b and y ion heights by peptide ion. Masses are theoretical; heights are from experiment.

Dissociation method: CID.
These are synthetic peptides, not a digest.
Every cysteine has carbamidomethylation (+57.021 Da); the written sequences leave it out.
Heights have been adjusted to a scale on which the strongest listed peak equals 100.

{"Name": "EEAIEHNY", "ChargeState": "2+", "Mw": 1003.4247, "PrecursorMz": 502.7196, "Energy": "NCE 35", "peaks": {"182.081": [8, "y1"], "259.092": [4, "b2"], "296.124": [3, "y2"], "330.130": [3, "b3"], "338.158": [4, "y5^2"], "373.677": [8, "y6^2"], "412.183": [18, "b7^2"], "433.183": [16, "y3"], "438.198": [2, "y7^2"], "443.214": [3, "b4"], "562.226": [100, "y4"], "675.310": [19, "y5"], "709.315": [2, "b6"], "746.347": [14, "y6"], "823.358": [5, "b7"]}}

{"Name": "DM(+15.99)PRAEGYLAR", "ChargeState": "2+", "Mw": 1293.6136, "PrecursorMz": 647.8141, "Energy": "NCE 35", "peaks": {"516.224": [4, "b4"], "516.783": [11, "y9^2"], "579.325": [8, "y5"], "590.301": [100, "y10^2"], "708.367": [1, "y6"], "716.303": [4, "b6"], "779.405": [3, "y7"], "936.388": [1, "b8"], "1049.472": [2, "b9"], "1120.509": [3, "b10"]}}

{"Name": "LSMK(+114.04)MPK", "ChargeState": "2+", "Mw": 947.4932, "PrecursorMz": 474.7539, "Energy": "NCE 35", "peaks": {"147.113": [6, "y1"], "201.123": [26, "b2"], "244.166": [34, "y2"], "287.655": [5, "b4^2"], "332.164": [2, "b3"], "375.206": [100, "y3"], "401.701": [8, "b6^2"], "418.212": [57, "y6^2"], "574.302": [27, "b4"], "617.344": [52, "y4"], "705.342": [53, "b5"], "748.384": [95, "y5"], "802.395": [9, "b6"], "835.416": [43, "y6"]}}

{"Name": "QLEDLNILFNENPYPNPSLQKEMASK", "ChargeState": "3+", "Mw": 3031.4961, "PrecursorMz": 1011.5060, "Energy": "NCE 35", "peaks": {"371.193": [1, "b3"], "436.222": [2, "y4"], "467.755": [6, "y8^2"], "559.797": [10, "y10^2"], "565.265": [2, "y5"], "599.304": [2, "b5"], "616.819": [2, "y11^2"], "693.360": [3, "y6"], "713.346": [3, "b6"], "746.877": [3, "y13^2"], "795.403": [36, "y14^2"], "821.419": [4, "y7"], "826.430": [4, "b7"], "916.946": [6, "y16^2"], "934.503": [3, "y8"], "939.515": [4, "b8"], "973.967": [47, "y17^2"], "1047.502": [58, "y18^2"], "1086.583": [2, "b9"], "1104.044": [100, "y19^2"], "1118.587": [9, "y10"], "1160.586": [25, "y20^2"], "1200.626": [2, "b10"], "1217.607": [46, "y21^2"], "1232.630": [3, "y11"], "1274.149": [26, "y22^2"], "1299.148": [2, "b22^2"], "1329.668": [23, "b11"], "1331.663": [24, "y23^2"], "1396.184": [38, "y24^2"], "1400.187": [2, "b24^2"], "1443.711": [4, "b12"], "1452.726": [2, "y25^2"], "1492.746": [1, "y13"], "1589.799": [4, "y14"], "1703.828": [1, "b14"]}}

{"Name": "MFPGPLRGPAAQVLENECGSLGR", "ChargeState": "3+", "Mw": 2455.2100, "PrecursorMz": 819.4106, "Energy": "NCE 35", "peaks": {"279.116": [5, "b2"], "432.257": [3, "y4"], "489.278": [11, "y5"], "612.321": [5, "b12^2"], "643.327": [8, "b6"], "649.309": [16, "y6"], "661.856": [26, "b13^2"], "681.328": [5, "y12^2"], "716.846": [5, "y13^2"], "718.398": [24, "b14^2"], "752.365": [5, "y14^2"], "778.351": [13, "y7"], "782.919": [21, "b15^2"], "799.428": [11, "b7"], "800.891": [26, "y15^2"], "829.402": [3, "y16^2"], "892.394": [21, "y8"], "904.462": [18, "b17^2"], "984.477": [8, "b18^2"], "1012.521": [11, "y19^2"], "1021.437": [18, "y9"], "1041.031": [5, "y20^2"], "1056.504": [11, "b20^2"], "1089.558": [100, "y21^2"], "1095.577": [5, "b11"], "1113.046": [18, "b21^2"], "1134.521": [16, "y10"], "1141.556": [5, "b22^2"], "1163.092": [3, "y22^2"], "1233.589": [5, "y11"]}}

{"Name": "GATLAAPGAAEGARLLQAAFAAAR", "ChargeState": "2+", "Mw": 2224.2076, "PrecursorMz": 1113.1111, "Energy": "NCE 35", "peaks": {"317.193": [2, "y3"], "388.230": [4, "y4"], "414.235": [5, "b5"], "485.272": [5, "b6"], "535.299": [10, "y5"], "582.325": [2, "b7"], "606.336": [16, "y6"], "629.873": [5, "y12^2"], "639.346": [7, "b8"], "654.357": [3, "b15^2"], "658.383": [75, "y13^2"], "677.373": [29, "y7"], "710.383": [11, "b9"], "710.899": [5, "b16^2"], "722.905": [8, "y14^2"], "758.423": [14, "y15^2"], "774.928": [2, "b17^2"], "781.420": [9, "b10"], "793.942": [16, "y16^2"], "805.432": [27, "y8"], "810.447": [4, "b18^2"], "822.452": [5, "y17^2"], "870.979": [100, "y18^2"], "906.497": [34, "y19^2"], "910.463": [12, "b11"], "918.516": [32, "y9"], "919.500": [18, "b20^2"], "942.016": [28, "y20^2"], "955.018": [6, "b21^2"], "967.484": [7, "b12"], "990.537": [5, "b22^2"], "998.558": [27, "y21^2"], "1031.600": [48, "y10"], "1038.521": [8, "b13"], "1049.082": [42, "y22^2"], "1084.600": [8, "y23^2"], "1187.701": [3, "y11"], "1194.623": [18, "b14"], "1258.738": [4, "y12"], "1307.707": [8, "b15"], "1315.759": [33, "y13"], "1420.791": [12, "b16"], "1444.802": [3, "y14"], "1515.839": [4, "y15"], "1548.849": [11, "b17"], "1586.876": [5, "y16"], "1619.886": [7, "b18"], "1643.898": [2, "y17"], "1690.923": [11, "b19"], "1740.950": [12, "y18"], "1811.988": [4, "y19"], "1837.992": [5, "b20"], "1883.025": [2, "y20"], "1909.029": [5, "b21"], "1980.066": [7, "b22"]}}

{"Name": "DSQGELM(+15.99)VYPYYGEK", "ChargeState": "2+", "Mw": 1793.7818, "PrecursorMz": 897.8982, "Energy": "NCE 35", "peaks": {"276.155": [2, "y2"], "331.125": [1, "b3"], "333.177": [11, "y3"], "388.146": [3, "b4"], "496.240": [9, "y4"], "517.189": [6, "b5"], "583.265": [5, "y9^2"], "630.273": [8, "b6"], "659.304": [2, "y5"], "732.839": [4, "y12^2"], "756.356": [100, "y6"], "777.308": [11, "b7"], "796.869": [13, "y13^2"], "840.385": [6, "y14^2"], "876.377": [55, "b8"], "919.420": [87, "y7"], "1018.488": [26, "y8"], "1039.440": [54, "b9"], "1136.493": [1, "b10"], "1165.523": [36, "y9"], "1278.608": [27, "y10"], "1299.556": [7, "b11"], "1407.650": [5, "y11"], "1462.620": [9, "b12"], "1464.672": [12, "y12"], "1519.641": [2, "b13"], "1648.684": [3, "b14"]}}

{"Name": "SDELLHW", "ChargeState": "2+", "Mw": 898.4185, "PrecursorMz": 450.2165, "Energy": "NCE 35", "peaks": {"203.066": [60, "b2"], "205.097": [24, "y1"], "332.109": [35, "b3"], "342.156": [64, "y2"], "348.172": [7, "b6^2"], "349.187": [6, "y5^2"], "406.701": [12, "y6^2"], "455.240": [15, "y3"], "558.277": [28, "b5"], "568.324": [56, "y4"], "695.336": [30, "b6"], "697.367": [100, "y5"], "812.394": [5, "y6"]}}

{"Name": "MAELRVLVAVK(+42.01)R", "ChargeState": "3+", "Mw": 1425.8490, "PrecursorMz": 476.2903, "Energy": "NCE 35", "peaks": {"173.116": [5, "y2^2"], "175.119": [14, "y1"], "203.085": [10, "b2"], "222.650": [2, "y3^2"], "258.169": [12, "y4^2"], "301.160": [4, "b5^2"], "307.703": [9, "y5^2"], "332.127": [5, "b3"], "345.224": [18, "y2"], "350.694": [7, "b6^2"], "364.245": [3, "y6^2"], "407.236": [34, "b7^2"], "413.779": [3, "y7^2"], "444.293": [30, "y3"], "445.212": [15, "b4"], "456.770": [82, "b8^2"], "491.830": [10, "y8^2"], "515.330": [45, "y4"], "541.823": [3, "b10^2"], "548.372": [21, "y9^2"], "601.313": [7, "b5"], "612.893": [100, "y10^2"], "614.398": [41, "y5"], "626.876": [4, "b11^2"], "648.411": [57, "y11^2"], "700.381": [12, "b6"], "727.482": [2, "y6"], "813.465": [7, "b7"], "912.534": [4, "b8"], "983.571": [2, "b9"]}}

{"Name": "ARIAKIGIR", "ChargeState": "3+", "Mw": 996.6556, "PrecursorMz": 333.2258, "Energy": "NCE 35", "peaks": {"171.118": [3, "b3^2"], "175.119": [10, "y1"], "228.146": [3, "b2"], "229.658": [34, "y4^2"], "270.684": [7, "b5^2"], "288.203": [8, "y2"], "293.705": [3, "y5^2"], "327.227": [64, "b6^2"], "341.230": [4, "b3"], "345.224": [100, "y3"], "355.737": [2, "b7^2"], "385.766": [3, "y7^2"], "412.267": [36, "b4"], "458.309": [33, "y4"], "463.817": [2, "y8^2"], "540.362": [51, "b5"], "586.404": [1, "y5"]}}

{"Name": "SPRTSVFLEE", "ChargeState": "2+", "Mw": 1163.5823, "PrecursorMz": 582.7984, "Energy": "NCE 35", "peaks": {"277.103": [13, "y2"], "341.193": [2, "b3"], "388.208": [2, "b7^2"], "390.187": [13, "y3"], "442.241": [2, "b4"], "444.751": [18, "b8^2"], "509.272": [100, "b9^2"], "529.273": [4, "b5"], "537.255": [21, "y4"], "539.282": [3, "y9^2"], "628.341": [28, "b6"], "636.324": [1, "y5"], "775.410": [25, "b7"], "824.404": [2, "y7"], "888.494": [60, "b8"], "1017.536": [24, "b9"]}}

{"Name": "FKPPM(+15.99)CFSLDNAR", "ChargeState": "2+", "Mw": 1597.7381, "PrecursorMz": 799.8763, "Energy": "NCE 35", "peaks": {"360.199": [3, "y3"], "613.768": [2, "y10^2"], "662.295": [100, "y11^2"], "726.342": [1, "y12^2"], "777.342": [2, "b6"], "1226.529": [2, "y10"], "1239.554": [2, "b10"], "1323.582": [6, "y11"]}}

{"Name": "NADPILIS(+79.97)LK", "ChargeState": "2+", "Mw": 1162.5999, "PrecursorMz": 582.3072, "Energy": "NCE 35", "peaks": {"186.087": [29, "b2"], "260.197": [3, "y2"], "301.114": [20, "b3"], "383.727": [2, "y6^2"], "398.167": [3, "b4"], "427.195": [37, "y3"], "432.254": [8, "y7^2"], "489.767": [15, "y8^2"], "511.251": [10, "b5"], "525.286": [13, "y9^2"], "540.279": [21, "y4"], "624.335": [11, "b6"], "653.363": [9, "y5"], "737.419": [27, "b7"], "766.447": [7, "y6"], "863.500": [100, "y7"], "904.418": [1, "b8"], "978.527": [61, "y8"], "1017.502": [3, "b9"], "1049.564": [3, "y9"]}}